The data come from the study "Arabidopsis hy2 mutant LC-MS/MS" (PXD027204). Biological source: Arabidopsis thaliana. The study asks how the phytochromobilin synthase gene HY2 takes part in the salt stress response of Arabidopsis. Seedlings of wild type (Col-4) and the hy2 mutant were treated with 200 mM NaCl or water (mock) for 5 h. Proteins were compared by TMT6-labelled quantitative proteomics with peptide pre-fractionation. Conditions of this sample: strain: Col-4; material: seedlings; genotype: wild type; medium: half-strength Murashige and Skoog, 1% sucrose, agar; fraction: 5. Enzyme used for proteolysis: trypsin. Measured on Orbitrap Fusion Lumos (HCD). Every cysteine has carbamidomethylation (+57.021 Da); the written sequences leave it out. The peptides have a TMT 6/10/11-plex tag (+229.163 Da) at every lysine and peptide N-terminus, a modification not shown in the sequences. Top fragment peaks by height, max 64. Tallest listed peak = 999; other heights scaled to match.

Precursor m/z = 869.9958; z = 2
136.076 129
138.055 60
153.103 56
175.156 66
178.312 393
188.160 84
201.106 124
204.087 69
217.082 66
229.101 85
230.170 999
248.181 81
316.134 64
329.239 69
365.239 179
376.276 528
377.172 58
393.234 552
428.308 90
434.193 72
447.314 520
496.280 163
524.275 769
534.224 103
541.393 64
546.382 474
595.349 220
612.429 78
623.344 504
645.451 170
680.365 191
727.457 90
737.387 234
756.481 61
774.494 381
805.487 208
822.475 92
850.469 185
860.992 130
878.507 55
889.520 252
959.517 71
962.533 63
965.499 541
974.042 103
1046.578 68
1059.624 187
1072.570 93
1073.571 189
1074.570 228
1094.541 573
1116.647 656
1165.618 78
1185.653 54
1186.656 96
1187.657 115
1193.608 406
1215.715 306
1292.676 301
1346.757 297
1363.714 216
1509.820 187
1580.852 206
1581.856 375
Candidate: YMVGGIDEVVAK [99%]
Share of listed intensity explained: 73%
Cleavages seen: 11 of 11
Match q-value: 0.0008
Cleavage: one end was not made by the enzyme
Fragment assignments:
ion	m/z
y(1)	376.276
y(2)	447.314
y(3)	546.382
y(4)	645.451
y(5)	774.494
y(6)	889.520
y(8)	1059.624
y(9)	1116.647
y(10)	1215.715
y(11)	1346.757
b(1)	393.234
b(2)	524.275
b(3)	623.344
b(4)	680.365
b(5)	737.387
b(6)	850.469
b(7)	965.499
b(8)	1094.541
b(9)	1193.608
b(10)	1292.676
b(11)	1363.714
y(5)-H2O	756.481
a(1)	365.239
a(2)	496.280
a(3)	595.349
a(6)	822.475
a(9)	1165.618
parent-H2O++	860.992
Imm-Y	136.076
whole tag	230.170